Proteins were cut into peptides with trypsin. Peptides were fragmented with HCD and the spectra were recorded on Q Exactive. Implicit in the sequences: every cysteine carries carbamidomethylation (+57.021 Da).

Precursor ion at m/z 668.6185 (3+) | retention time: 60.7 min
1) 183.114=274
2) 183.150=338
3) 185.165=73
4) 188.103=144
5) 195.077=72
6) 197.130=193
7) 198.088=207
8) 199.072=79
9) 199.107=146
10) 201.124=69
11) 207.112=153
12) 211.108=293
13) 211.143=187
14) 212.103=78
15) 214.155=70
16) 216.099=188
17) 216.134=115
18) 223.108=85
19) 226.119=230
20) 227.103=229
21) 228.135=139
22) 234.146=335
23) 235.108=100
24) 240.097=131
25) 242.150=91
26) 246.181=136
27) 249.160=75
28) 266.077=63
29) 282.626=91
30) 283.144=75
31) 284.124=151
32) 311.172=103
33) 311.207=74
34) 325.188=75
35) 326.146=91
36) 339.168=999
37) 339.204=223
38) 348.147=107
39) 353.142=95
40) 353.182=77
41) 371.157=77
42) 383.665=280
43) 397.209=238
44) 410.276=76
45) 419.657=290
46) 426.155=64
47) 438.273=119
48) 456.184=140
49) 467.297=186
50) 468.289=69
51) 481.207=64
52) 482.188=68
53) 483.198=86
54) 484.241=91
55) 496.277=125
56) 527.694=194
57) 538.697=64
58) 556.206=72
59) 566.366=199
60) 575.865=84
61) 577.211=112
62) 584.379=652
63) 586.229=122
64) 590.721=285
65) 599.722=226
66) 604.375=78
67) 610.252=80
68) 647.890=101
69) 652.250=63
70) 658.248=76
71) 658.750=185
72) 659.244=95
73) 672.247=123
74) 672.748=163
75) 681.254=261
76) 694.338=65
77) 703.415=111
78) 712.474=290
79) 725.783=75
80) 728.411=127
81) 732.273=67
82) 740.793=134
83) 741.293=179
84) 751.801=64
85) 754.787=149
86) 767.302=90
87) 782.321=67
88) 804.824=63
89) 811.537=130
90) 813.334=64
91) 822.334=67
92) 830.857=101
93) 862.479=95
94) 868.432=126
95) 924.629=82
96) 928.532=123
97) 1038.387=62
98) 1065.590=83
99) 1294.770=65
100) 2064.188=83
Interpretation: NTQPIMDTDGSYFVYSK + a calcium ion in place of two protons (+37.947 Da) (site open), 0.40
Identified fragments: 188.103 a2; 198.088 b2-H2O; 199.072 b2-NH3; 199.107 y3++; 216.099 b2; 216.134 y2-H2O; 234.146 y2; 326.146 b3-H2O; 397.209 y3; 496.277 y4; 725.783 y12++; 782.321 y13++; 822.334 y14-NH3++; 830.857 y14++